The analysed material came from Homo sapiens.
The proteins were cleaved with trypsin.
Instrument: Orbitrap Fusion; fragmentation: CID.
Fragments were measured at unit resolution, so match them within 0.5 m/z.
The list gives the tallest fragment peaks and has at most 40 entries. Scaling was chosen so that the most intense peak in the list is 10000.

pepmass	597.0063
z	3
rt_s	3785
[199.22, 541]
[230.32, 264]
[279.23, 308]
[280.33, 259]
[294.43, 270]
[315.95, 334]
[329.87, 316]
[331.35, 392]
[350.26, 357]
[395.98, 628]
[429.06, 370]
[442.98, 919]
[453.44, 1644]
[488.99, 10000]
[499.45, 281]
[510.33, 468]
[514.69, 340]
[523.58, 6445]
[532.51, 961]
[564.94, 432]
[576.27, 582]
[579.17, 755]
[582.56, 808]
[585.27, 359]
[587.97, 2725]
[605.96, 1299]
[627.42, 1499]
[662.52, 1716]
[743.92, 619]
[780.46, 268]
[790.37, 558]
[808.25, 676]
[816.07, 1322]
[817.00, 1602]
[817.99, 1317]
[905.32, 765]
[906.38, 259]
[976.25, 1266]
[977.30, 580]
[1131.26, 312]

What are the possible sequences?
(tmt)-K(tmt)APEYYLYQR
Certainty: confident, 99%

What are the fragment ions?
294.43 → b1++
329.87 → b2++
442.98 → b4++
453.44 → y6++
579.17 → y4
605.96 → b6++
662.52 → b7++
743.92 → b8++
808.25 → b9++
905.32 → y6
906.38 → y6 13C

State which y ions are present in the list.
y4 and y6.

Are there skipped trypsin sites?
The peptide has 1, after K1.